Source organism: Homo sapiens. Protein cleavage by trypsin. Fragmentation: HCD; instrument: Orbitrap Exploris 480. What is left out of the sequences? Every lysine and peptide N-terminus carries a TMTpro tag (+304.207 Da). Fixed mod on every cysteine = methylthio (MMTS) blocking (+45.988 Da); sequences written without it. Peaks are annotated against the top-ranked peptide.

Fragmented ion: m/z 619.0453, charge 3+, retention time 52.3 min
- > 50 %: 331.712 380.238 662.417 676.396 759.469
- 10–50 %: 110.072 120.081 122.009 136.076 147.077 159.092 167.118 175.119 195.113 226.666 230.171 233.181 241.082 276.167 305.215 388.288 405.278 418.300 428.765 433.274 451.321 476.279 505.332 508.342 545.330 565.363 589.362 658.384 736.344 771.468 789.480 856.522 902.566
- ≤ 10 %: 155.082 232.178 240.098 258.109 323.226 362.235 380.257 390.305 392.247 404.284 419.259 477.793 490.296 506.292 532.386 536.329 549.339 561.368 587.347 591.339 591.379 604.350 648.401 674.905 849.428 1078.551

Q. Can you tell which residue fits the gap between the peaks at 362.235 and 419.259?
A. The interval measures 57.024 and matches glycine (G), residue mass 57.021.

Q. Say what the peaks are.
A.
y1 +K	451.321
y2 +G	508.342
y3 +G	565.363
y4 +P	662.417
y4++	331.712
y5 +P	759.469
y5++	380.238
y6 +P	856.522
y6++	428.765
b1 +G	362.235
b2 +G	419.259
b3 +G	476.279
b4 +L	589.362
b5 +S	676.396
b6 +L	789.480
b7 +L	902.566
b5-H2O	658.384
b6-H2O	771.468
a4	561.368
a5	648.401
int(PG)	155.082
int(PP-CO)	167.118
int(PP)	195.113
intact tag	305.215

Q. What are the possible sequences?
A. GGGLSLLPPPPGGK, 0.99

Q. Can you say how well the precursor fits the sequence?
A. By calculation the m/z is 619.0481, which means an error of -4.5 ppm.

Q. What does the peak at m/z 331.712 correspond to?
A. m/z 331.712: y4++, the last 4 residues (PGGK), charge 2+.